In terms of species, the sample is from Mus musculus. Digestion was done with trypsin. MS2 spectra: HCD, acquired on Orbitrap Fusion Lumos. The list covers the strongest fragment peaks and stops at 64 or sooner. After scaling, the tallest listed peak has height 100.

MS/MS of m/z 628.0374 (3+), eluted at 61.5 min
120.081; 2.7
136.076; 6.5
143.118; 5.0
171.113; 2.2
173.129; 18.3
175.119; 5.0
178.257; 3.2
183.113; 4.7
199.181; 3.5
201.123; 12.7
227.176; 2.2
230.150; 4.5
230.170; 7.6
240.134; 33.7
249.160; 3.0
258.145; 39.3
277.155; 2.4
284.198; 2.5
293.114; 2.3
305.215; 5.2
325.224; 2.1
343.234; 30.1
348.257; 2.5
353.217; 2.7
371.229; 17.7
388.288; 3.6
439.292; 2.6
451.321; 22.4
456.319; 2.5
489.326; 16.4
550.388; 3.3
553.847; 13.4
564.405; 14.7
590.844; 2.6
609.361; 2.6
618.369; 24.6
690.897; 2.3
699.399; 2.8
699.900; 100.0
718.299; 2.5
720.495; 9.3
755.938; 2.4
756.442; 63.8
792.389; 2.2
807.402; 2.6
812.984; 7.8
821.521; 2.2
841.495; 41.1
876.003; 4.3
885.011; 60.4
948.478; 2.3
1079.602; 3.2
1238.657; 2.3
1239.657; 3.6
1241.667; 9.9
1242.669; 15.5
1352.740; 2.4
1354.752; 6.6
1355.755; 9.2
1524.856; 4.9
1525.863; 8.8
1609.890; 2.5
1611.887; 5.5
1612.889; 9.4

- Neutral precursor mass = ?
  Applying (m/z − 1.00728) × 3 yields 1881.090 Da.

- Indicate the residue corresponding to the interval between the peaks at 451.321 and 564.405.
  Subtraction gives 113.084, which matches the residue mass of leucine or isoleucine (L/I) (113.084).

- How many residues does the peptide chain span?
  Residue count: 14.

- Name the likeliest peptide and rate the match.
  - ISGLIYEETRGVLK(tmtpro): high

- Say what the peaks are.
  136.076: immonium Y | 143.118: int(GL-CO) | 171.113: int(GL) | 173.129: a2 | 183.113: b2-H2O | 199.181: int(LI-CO) | 201.123: b2 | 227.176: int(LI) | 230.150: a3 | 240.134: b3-H2O | 249.160: int(IY-CO) | 258.145: b3 | 277.155: int(IY) | 284.198: int(GLI) | 293.114: int(YE) | 305.215: cleaved tag | 343.234: a4 | 353.217: b4-H2O | 371.229: b4 | 451.321: y1 | 489.326: y6++ | 553.847: y7++ | 564.405: y2 | 609.361: y8-H2O++ | 618.369: y8++ | 690.897: y9-H2O++ | 699.900: y9++ | 720.495: y4 | 756.442: y10++ | 812.984: y11++ | 841.495: y12++ | 876.003: y13-H2O++ | 885.011: y13++

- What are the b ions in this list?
  b2, b3 and b4.

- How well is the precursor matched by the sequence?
  The calculated m/z equals 628.0371; accordingly, the error equals +0.4 ppm.

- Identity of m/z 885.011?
  The signal at m/z 885.011 is annotated y13++: the last 13 residues (SGLIYEETRGVLK), charge 2+.

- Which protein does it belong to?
  Histone H4 (H4c1, P62806), residues 47 to 60 (shared; other genes: 1).